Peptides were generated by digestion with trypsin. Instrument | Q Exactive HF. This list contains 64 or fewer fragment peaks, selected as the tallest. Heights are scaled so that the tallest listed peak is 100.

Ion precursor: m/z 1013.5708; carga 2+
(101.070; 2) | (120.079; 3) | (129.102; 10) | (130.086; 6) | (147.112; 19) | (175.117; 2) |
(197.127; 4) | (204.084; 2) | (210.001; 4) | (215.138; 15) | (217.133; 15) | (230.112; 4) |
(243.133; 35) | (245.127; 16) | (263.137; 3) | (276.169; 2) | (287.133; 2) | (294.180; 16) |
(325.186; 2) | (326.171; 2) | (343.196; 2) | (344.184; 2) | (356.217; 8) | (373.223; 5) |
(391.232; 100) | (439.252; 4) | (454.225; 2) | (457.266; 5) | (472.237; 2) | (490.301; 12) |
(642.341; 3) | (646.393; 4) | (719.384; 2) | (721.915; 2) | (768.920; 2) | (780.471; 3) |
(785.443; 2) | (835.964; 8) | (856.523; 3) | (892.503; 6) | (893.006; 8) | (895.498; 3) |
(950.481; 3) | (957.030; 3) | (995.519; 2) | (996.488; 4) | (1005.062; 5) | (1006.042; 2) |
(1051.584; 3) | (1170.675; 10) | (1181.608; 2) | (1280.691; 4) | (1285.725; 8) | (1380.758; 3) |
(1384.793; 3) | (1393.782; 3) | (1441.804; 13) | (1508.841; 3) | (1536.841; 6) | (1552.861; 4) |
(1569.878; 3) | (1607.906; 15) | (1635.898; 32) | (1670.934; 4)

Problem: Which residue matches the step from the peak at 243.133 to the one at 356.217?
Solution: The spacing comes out at 113.084. That corresponds to leucine or isoleucine (L/I), residue mass 113.084.

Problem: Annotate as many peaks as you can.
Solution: 147.112: y1 +K | 294.180: y2 +F | 391.232: y3 +P | 490.301: y4 +V | 646.393: y6 +GV | 856.523: y8 +PI | 1285.725: y12 | 1384.793: y13 +V | 1441.804: y14 +G | 1569.878: y15 +Q | 785.443: y15²⁺ | 1670.934: y16 +T | 835.964: y16²⁺ | 892.503: y17²⁺ +I | 957.030: y18²⁺ +E | 243.133: b2 +IE | 356.217: b3 +I | 457.266: b4 +T | 642.341: b6 +QG | 1380.758: b13 | 719.384: b14²⁺ +G | 1536.841: b15 +V | 768.920: b15²⁺ | 1635.898: b16 +V | 129.102: y1-H2O | 130.086: y1-NH3 | 276.169: y2-H2O | 373.223: y3-H2O | 1552.861: y15-NH3 | 439.252: b4-H2O | 996.488: b10-H2O | 215.138: a2 | 1508.841: a15 | 1607.906: a16 | 1005.062: p-NH3²⁺ | 197.127: VP internal | 217.133: PF-CO internal | 230.112: TQ internal | 245.127: PF internal | 287.133: TQG internal | 325.186: ITQ-H2O internal | 343.196: ITQ internal | 472.237: EITQ internal | 101.070: imm Q | 120.079: imm F | 893.006: y17²⁺ 13C

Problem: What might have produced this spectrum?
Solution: IEITQGVDSARPIGVVPFK (prob. 99%)